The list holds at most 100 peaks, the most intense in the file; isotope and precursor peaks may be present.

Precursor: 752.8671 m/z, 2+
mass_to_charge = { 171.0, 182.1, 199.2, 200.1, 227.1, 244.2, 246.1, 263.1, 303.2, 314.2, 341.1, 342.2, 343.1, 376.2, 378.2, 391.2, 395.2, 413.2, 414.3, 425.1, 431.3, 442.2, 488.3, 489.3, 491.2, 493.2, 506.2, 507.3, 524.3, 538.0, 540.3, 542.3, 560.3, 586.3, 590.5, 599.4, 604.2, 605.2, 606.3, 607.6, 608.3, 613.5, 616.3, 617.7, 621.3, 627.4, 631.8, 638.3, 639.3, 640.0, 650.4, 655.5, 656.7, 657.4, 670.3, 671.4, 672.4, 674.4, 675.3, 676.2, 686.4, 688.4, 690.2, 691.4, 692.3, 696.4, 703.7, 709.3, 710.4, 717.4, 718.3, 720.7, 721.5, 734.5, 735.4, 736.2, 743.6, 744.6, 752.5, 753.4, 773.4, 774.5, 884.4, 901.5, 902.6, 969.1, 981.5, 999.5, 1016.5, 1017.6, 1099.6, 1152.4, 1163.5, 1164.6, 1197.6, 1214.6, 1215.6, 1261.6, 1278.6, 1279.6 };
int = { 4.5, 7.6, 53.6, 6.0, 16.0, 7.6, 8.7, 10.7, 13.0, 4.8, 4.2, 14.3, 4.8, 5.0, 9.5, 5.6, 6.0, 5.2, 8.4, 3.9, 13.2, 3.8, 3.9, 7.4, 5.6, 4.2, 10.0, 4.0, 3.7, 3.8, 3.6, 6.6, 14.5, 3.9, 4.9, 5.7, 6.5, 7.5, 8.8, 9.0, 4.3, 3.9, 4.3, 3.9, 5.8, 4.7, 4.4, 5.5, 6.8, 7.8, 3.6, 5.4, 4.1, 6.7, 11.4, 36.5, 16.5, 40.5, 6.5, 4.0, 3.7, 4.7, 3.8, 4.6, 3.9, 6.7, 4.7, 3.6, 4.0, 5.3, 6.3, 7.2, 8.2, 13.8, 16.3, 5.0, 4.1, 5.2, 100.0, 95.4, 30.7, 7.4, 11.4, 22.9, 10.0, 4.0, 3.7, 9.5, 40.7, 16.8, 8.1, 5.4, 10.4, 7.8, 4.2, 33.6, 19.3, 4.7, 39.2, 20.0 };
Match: LIDM(ox)DQVNEQGVK
Chance of being right: 99%
Mods: oxidation on M4
Elemental formula: C62H105N17O24S
Monoisotopic mass: 1503.7239 Da
Precursor mass error: -2.8 ppm
Explained intensity: 41%
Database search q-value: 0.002
Fragment annotation:
199.2  a2
227.1  b2
246.1  y2
303.2  y3
314.2  a3
342.2  b3
413.2  y4-H2O
414.3  y4-NH3
431.3  y4
489.3  b4
542.3  y5-H2O
560.3  y5
586.3  b5-H2O
604.2  b5
640.0  y11++
674.4  y6
675.3  y6 isotope
696.4  y12++
773.4  y7
774.5  y7 isotope
884.4  y8-NH3
901.5  y8
902.6  y8 isotope
999.5  y9-NH3
1016.5  y9
1017.6  y9 isotope
1163.5  y10
1164.6  y10 isotope
1261.6  y11-NH3
1278.6  y11
1279.6  y11 isotope

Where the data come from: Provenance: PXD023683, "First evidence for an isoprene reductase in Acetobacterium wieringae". Sample details: organism: enrichment culture (Acetobacterium wieringae and Comamonas sp.); material: cells; medium: H2/bicarbonate minimal medium; treatment: no isoprene; time: 10 days. The sample was digested using trypsin. The instrument was Orbitrap Fusion Lumos, and the fragmentation method was HCD. Expect fragment mass errors of up to 0.5 m/z.